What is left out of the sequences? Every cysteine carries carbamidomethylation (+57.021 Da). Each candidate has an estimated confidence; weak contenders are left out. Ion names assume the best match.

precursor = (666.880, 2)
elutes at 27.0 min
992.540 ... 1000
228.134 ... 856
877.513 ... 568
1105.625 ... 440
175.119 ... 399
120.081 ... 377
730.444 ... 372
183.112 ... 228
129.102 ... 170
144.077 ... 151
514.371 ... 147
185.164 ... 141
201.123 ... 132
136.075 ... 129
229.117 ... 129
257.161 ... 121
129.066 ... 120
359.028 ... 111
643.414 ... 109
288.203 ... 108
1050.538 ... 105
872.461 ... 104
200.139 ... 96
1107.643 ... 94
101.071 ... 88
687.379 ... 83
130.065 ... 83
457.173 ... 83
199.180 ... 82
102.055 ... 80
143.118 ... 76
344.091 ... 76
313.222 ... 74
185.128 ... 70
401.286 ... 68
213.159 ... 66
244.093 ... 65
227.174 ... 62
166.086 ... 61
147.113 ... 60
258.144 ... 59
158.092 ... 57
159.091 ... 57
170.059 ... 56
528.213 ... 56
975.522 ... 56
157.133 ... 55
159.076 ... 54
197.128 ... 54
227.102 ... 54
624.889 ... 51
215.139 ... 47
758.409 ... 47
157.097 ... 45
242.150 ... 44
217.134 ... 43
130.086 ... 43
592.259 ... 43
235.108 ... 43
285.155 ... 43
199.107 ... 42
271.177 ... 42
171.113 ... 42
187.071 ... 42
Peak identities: 101.07 a2 | 102.06 imm E | 120.08 imm F | 129.07 b2 | 129.10 internal GV-CO | 157.10 internal GV | 158.09 y1-NH3 | 175.12 y1 | 185.16 internal VI-CO | 199.18 internal LL-CO | 200.14 a3 | 201.12 internal ID-CO | 213.16 internal VI | 227.17 internal LL | 228.13 b3 | 229.12 internal ID | 235.11 internal FS | 271.18 y2-NH3 | 288.20 y2 | 401.29 y3 | 514.37 y4 | 643.41 y5 | 730.44 y6 | 877.51 y7 | 975.52 y8-NH3 | 992.54 y8 | 1105.63 y9
Shortlist:
* AGVIDFSELLLR - very high, 99%
Elemental formula: C61H101N15O18
Bonds covered: 10 of 11
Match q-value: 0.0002
Order not fixed by the main ion series: A1-G2

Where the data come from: The digesting enzyme was trypsin. Tandem mass spectra were obtained on Q Exactive HF by means of HCD fragmentation.